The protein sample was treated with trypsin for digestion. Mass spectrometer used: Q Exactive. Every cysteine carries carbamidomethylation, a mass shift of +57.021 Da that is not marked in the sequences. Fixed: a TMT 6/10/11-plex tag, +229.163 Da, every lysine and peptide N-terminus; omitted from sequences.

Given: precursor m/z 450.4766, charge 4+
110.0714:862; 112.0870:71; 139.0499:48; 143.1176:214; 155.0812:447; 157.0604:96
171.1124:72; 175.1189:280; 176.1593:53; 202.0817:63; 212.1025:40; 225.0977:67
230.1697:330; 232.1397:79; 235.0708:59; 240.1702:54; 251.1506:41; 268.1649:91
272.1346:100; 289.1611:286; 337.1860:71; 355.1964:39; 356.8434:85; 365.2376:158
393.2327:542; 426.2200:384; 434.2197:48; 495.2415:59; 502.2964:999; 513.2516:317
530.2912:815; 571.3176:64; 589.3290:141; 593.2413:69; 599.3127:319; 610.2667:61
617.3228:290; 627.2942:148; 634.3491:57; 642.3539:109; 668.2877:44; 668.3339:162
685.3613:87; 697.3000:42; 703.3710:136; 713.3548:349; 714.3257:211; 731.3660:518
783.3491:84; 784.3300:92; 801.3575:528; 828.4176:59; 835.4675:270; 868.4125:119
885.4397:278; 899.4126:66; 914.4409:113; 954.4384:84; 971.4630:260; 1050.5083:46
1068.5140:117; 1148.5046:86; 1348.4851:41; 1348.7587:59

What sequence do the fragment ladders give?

The precursor has m/z 450.4766 and charge 4+, which gives a neutral mass of 1797.877 Da.

y series from the C-terminal end, starting value H2O + H+ (19.018):
y1 175.1189: +156.1011 = R
y2 289.1611: +114.0422 = N
y3 426.2200: +137.0589 = H
y4 513.2516: +87.0316 = S
y5 627.2942: +114.0426 = N
y6 714.3257: +87.0315 = S
y7 801.3575: +87.0318 = S
y8 914.4409: +113.0834 = L/I
y9 971.4630: +57.0221 = G
y10 1068.5140: +97.0510 = P
From the final y ion to the full peptide (MH+): 730.37 = a gap that this step does not resolve

b ladder (N-terminus first), start = proton (1.007):
b1 393.2327: +392.2254 = Y with the terminal +229.16
b2 530.2912: +137.0585 = H
b3 617.3228: +87.0316 = S
b4 731.3660: +114.0432 = N
b5 828.4176: +97.0516 = P
b6 885.4397: +57.0221 = G

The matching sequence is YHSNPGLSSNSHNR, which has a calculated mass of 1797.871 Da. The ladders do not distinguish L from I.

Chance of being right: 99%
Fragment ions: 110.0714 -> imm. H; 112.0870 -> imm. R-NH3; 143.1176 -> internal GL-CO; 155.0812 -> internal PG; 171.1124 -> internal GL; 175.1189 -> y(1); 202.0817 -> internal SN; 212.1025 -> internal NP; 225.0977 -> internal HS; 230.1697 -> whole tag; 268.1649 -> internal PGL; 272.1346 -> y(2)-NH3; 289.1611 -> y(2); 355.1964 -> internal PGLS; 356.8434 -> y(10)(3+); 365.2376 -> a(1); 393.2327 -> b(1); 426.2200 -> y(3); 434.2197 -> b(6)-H2O(2+); 495.2415 -> y(4)-H2O; 502.2964 -> a(2); 513.2516 -> y(4); 530.2912 -> b(2); 589.3290 -> a(3); 599.3127 -> b(3)-H2O; 610.2667 -> y(5)-NH3; 617.3228 -> b(3); 627.2942 -> y(5); 697.3000 -> y(6)-NH3; 703.3710 -> a(4); 713.3548 -> b(4)-H2O; 714.3257 -> y(6); 731.3660 -> b(4); 783.3491 -> y(7)-H2O; 784.3300 -> y(7)-NH3; 801.3575 -> y(7); 828.4176 -> b(5); 868.4125 -> b(6)-NH3; 885.4397 -> b(6); 914.4409 -> y(8); 954.4384 -> y(9)-NH3; 971.4630 -> y(9); 1050.5083 -> y(10)-H2O; 1068.5140 -> y(10)